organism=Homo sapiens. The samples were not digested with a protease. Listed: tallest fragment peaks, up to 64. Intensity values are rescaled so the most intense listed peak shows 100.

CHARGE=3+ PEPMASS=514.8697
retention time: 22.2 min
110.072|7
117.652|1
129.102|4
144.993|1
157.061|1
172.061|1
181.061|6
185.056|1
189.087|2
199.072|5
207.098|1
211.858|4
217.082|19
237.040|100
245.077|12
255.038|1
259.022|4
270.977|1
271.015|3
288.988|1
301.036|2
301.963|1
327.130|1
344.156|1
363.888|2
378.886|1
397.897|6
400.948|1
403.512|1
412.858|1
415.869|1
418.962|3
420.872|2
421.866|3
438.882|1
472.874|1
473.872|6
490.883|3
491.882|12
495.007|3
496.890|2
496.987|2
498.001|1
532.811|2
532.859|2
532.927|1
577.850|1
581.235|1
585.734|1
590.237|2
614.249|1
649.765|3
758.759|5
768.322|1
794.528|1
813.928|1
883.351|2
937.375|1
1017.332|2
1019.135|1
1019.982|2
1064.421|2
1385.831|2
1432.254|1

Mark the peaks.
207.10 = y2, 344.16 = y3, 768.32 = y7, 883.35 = y8, 585.73 = y11++, 614.25 = y12++, 649.77 = y13++, 245.08 = b2, 189.09 = y2-H2O, 217.08 = a2, 110.07 = imm H

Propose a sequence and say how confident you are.
DEAGSEADHEGTHST
Probability correct: 0.99

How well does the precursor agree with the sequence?
Against the calculated m/z of 514.8695, the error is +0.4 ppm.